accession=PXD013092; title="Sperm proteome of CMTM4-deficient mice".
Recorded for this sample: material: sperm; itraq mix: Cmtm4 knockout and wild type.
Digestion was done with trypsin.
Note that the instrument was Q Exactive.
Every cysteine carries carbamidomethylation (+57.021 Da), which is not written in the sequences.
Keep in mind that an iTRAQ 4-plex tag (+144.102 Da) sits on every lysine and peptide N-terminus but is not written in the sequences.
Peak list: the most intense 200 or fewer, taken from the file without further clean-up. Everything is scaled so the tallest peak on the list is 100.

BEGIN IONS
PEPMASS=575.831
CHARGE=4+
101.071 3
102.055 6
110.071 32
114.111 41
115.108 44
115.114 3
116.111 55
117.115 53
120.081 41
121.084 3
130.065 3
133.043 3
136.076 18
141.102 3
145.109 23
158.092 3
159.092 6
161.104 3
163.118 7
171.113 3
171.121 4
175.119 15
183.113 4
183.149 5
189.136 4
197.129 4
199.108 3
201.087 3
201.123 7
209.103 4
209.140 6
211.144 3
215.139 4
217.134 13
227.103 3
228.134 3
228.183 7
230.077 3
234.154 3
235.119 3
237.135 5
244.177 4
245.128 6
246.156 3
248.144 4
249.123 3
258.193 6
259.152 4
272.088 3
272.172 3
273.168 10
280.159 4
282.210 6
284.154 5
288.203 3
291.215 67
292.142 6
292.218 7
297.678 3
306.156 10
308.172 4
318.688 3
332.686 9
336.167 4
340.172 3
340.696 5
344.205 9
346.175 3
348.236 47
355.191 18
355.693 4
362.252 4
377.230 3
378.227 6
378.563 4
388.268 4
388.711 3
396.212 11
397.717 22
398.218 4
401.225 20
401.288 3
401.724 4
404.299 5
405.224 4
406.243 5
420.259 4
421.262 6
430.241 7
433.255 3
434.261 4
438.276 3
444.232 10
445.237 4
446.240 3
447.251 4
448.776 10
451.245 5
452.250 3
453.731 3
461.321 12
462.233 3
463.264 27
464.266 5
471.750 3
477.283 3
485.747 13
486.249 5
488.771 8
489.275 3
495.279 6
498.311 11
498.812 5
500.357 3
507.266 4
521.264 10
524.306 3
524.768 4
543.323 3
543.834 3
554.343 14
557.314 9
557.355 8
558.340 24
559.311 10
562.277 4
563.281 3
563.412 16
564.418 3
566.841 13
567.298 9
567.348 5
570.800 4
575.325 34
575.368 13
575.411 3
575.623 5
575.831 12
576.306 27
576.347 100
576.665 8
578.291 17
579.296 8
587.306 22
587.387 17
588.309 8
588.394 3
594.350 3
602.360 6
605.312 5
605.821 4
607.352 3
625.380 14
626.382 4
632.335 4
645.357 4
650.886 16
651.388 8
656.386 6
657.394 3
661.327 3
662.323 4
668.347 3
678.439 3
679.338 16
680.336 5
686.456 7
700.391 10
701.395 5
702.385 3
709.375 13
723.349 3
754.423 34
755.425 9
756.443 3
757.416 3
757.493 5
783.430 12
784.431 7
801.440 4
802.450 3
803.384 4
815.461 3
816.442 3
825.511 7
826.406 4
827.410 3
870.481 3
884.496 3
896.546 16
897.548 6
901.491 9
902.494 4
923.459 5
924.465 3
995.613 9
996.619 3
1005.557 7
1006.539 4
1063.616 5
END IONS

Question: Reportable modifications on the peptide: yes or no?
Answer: No modification to report.

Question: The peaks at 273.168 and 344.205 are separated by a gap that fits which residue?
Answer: The match is alanine (A): gap 71.037, residue mass 71.037.

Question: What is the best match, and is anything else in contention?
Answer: QAPLAEFVPAHVAFDKK (prob. 99%)

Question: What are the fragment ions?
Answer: imm(Q) 101.071, imm(E) 102.055, imm(H) 110.071, reporter ion 114.111, reporter ion 115.108, reporter ion 115.114, reporter ion 116.111, reporter ion 117.115, imm(F) 120.081, imm(F) 13C 121.084, tag ion 145.109, b(1) 273.168, y(2)^2+ 282.210, y(1) 291.215, y(1) 13C 292.218, int. PAH 306.156, int. AHV 308.172, b(2) 344.205, y(7)^3+ 378.227, y(7)^3+ 13C 378.563, int. VPAH 405.224, y(9)^3+ 434.261, y(5)^2+ 448.776, y(6)^2+ 498.311, y(6)^2+ 13C 498.812, b(4) 554.343, y(2) 563.412, y(2) 13C 564.418, y(7)^2+ 566.841, y(7)^2+ 13C 567.348, prec^4+ 575.831, y(8)^2+ 602.360, b(5) 625.380, b(5) 13C 626.382, y(9)^2+ 650.886, y(9)^2+ 13C 651.388, y(3) 678.439, b(6) 754.423, b(6) 13C 755.425, y(4) 825.511, y(5) 896.546, y(5) 13C 897.548, b(7) 901.491, b(7) 13C 902.494, y(6) 995.613, y(6) 13C 996.619, b(16)^2+ 1005.557

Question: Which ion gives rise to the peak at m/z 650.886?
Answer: That's y(9)^2+ at m/z 650.886, in other words the last 9 residues (PAHVAFDKK), charge 2+.

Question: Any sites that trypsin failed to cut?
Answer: The count is 1, after K16.